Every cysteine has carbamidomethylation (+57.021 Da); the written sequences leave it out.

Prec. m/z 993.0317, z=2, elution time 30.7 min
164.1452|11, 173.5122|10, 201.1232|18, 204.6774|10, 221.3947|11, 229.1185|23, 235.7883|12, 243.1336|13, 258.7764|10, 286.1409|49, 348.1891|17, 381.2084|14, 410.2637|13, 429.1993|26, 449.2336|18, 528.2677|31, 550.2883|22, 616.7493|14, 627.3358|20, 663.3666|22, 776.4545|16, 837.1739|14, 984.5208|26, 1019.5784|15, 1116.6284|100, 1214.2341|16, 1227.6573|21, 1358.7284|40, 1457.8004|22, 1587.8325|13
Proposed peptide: VADLEVNQPDKILTTNSK (high, 99%)
Chemical formula: C85H145N23O31 | Monoisotopic mass: 1984.0477 Da | Protein match: Uncharacterized protein (Fjoh_2051, A5FI91) | Taxon: Flavobacterium johnsoniae | Observed mass: 1984.049 Da
Peak assignments:
| m/z | ion |
|---|---|
| 201.1232 | DL-CO internal |
| 229.1185 | DL internal |
| 243.1336 | LE internal |
| 286.1409 | b3 |
| 348.1891 | y3 |
| 429.1993 | ADLE internal |
| 449.2336 | y4 |
| 528.2677 | b5 |
| 550.2883 | y5 |
| 627.3358 | b6 |
| 663.3666 | y6 |
| 776.4545 | y7 |
| 984.5208 | precursor-NH3++ |
| 1019.5784 | y9 |
| 1116.6284 | y10 |
| 1227.6573 | y11-NH3 |
| 1358.7284 | y12 |
| 1457.8004 | y13 |

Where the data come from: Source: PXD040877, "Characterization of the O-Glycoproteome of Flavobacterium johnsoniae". Sample organism: Flavobacterium johnsoniae UW101. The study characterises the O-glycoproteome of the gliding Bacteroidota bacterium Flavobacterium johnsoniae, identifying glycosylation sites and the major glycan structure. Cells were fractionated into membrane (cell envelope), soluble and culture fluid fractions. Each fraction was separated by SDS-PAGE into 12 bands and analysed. Conditions of this sample: strain: UW101; extract: SDS-PAGE gel bands, trypsin digest. The sample was digested using trypsin. Source instrument: Orbitrap Fusion Lumos.